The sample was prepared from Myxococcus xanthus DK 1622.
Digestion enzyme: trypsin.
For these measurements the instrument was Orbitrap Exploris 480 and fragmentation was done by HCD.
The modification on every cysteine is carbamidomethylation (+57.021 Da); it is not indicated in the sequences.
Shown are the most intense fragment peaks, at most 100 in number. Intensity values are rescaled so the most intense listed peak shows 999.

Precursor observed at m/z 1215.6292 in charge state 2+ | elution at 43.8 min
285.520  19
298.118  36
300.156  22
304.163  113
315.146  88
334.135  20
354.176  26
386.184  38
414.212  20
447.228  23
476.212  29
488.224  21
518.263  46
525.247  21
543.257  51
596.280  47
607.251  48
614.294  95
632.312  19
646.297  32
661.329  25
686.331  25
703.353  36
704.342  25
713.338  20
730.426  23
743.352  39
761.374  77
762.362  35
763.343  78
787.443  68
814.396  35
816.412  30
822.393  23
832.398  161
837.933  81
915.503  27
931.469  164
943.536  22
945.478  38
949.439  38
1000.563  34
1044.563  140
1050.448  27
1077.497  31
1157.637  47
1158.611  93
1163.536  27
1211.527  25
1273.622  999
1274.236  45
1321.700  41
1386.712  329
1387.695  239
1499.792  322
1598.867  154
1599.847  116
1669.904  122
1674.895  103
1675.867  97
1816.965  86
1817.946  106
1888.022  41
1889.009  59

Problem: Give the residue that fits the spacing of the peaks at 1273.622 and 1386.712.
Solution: The interval measures 113.090 and matches leucine or isoleucine (L/I), residue mass 113.084.

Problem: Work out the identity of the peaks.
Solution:
304.16 → y2
315.15 → internal WQ
386.18 → internal WQA
414.21 → internal VWQ
476.21 → y4
525.25 → b4-H2O
543.26 → b4
596.28 → b5-H2O
607.25 → y5
614.29 → b5
743.35 → b6-H2O
761.37 → b6
763.34 → y7
814.40 → b7-H2O
832.40 → b7
931.47 → b8
949.44 → y9
1044.56 → b9
1077.50 → y10
1157.64 → b10
1273.62 → y12
1386.71 → y13
1499.79 → y14
1598.87 → y15
1669.90 → y16
1816.97 → y17
1888.02 → y18

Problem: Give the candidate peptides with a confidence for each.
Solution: {"EVWQAFAVLLPVQSVGVMGDER": "99%"}

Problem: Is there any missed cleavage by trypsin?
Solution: There are none.

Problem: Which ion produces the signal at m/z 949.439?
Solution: m/z 949.439: y9, the last 9 residues (SVGVMGDER), charge 1+.

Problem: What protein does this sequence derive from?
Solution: GMP synthase [glutamine-hydrolyzing] (guaA, Q1D5W6), residues 435 to 456.

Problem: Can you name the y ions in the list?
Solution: y2, y4, y5, y7, y9, y10, y12, y13, y14, y15, y16, y17 and y18.